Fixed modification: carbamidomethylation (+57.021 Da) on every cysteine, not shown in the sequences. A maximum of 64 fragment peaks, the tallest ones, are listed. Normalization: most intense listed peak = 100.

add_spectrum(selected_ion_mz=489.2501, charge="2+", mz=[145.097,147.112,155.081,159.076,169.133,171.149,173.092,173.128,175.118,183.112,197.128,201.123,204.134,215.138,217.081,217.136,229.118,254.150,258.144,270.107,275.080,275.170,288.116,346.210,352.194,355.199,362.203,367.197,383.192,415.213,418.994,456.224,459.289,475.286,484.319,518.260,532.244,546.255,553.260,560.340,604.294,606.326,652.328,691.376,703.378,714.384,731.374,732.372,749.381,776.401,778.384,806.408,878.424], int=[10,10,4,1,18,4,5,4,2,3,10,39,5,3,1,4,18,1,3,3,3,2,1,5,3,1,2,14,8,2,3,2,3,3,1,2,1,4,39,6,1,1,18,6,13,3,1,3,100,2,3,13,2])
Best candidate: VEPVGEYGK
Confidence: 99%
Other contenders: none in contention
Precursor mass error: -0.9 ppm; Explained intensity: 68%; Bond coverage: 7 of 8; Protein: DMAP1-binding domain-containing protein (dip-2, A0A061AD00); Residues whose order the peaks leave open: G5-E6
Assignments:
* 147.112 = y1
* 169.133 = int. PV-28
* 197.128 = int. PV
* 201.123 = a2
* 204.134 = y2
* 229.118 = b2
* 254.150 = int. PVG
* 367.197 = y3
* 383.192 = int. EPVG
* 546.255 = int. PVGEY
* 553.260 = y5
* 652.328 = y6
* 731.374 = y7-18
* 749.381 = y7
* 878.424 = y8

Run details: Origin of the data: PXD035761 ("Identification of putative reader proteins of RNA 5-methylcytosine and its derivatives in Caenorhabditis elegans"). Derived from Caenorhabditis elegans. RNA pulldown study to find proteins that read 5-methylcytosine (m5C) and its oxidised derivatives (hm5C, hm5Cm, f5C) in C. elegans. Biotinylated RNA baits carrying modified cytosines in single-strand, double-strand and loop contexts were incubated with whole-worm lysates from gravid adults, with beads-only and unmodified-C baits as controls, in biological triplicate. Whole-worm lysate pulldown with biotinylated modified RNA baits; TCEP reduction, iodoacetamide alkylation, Lys-C/trypsin digestion, C18 desalting; nano RP-LC (50 cm EASY-Spray C18, 4 h gradient) on Q Exactive, DDA top-15 HCD; MaxQuant, iBAQ. Sample conditions: material: whole worm lysate, RNA bait pulldown; time: gravid adult; medium: NGM plates with E. coli HB101. Enzyme used for proteolysis: trypsin. Instrument = Q Exactive. Processing: isotope clusters collapsed and converted to charge 1; other peaks left as measured.